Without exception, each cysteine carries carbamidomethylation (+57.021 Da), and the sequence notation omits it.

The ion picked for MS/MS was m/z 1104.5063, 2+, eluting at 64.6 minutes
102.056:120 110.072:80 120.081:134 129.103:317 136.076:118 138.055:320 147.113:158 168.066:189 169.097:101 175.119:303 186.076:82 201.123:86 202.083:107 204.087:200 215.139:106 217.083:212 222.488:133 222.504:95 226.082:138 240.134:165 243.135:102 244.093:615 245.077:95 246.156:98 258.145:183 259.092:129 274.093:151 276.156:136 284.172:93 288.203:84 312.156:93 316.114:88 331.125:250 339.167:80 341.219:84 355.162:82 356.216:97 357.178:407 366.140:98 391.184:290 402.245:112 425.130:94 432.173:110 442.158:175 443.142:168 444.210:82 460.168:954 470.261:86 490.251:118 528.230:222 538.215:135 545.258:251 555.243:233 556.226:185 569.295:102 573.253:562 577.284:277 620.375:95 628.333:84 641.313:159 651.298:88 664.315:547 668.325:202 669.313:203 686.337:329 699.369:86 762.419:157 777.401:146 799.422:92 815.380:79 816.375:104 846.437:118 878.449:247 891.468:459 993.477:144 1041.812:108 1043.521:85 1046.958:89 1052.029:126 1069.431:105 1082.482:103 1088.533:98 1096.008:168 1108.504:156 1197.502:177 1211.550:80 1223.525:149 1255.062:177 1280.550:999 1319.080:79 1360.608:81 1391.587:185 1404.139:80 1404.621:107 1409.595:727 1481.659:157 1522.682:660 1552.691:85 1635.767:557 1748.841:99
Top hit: SENEILLEGDDDTLSSVDEK
Probability: 99%
Modifications: none
Molecular formula: C90H146N22O42
Calculated mass: 2206.9965 Da
Matched intensity: 63%
Stretches of unproven order: S1-E2
Fragment matches: y12 1280.550 | b4 460.168 | y13 1409.595 | y14 1522.682 | internal EN 244.093 | b5 573.253 | y15 1635.767 | y6 664.315 | internal NEI 357.178 | b6 686.337 | y1-H2O 129.103 | y3 391.184 | y5 577.284 | a5 545.258 | b3 331.125 | y8 878.449 | b5-H2O 555.243 | b2 217.083 | b6-NH3 669.313 | b6-H2O 668.325 | y13-H2O 1391.587 | b5-NH3 556.226 | y2-H2O 258.145 | b4-H2O 442.158 | b4-NH3 443.142 | y1 147.113 | y10 1108.504 | y11 1223.525 | y7 777.401 | y9 993.477 | internal EN-H2O 226.082 | y2 276.156 | immonium E 102.056 | y4 490.251 | a4 432.173 | internal TL 215.139 | internal EI 243.135 | y16 1748.841 | internal EIL 356.216 | internal DE 245.077 | b7 799.422 | internal NEIL 470.261 | internal LS 201.123 | internal NEI-H2O 339.167

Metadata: The sample was taken from Homo sapiens. The sample: material: bladder tissue; method: LC-MS/MS, Q Exactive HF. Acquired with HCD fragmentation.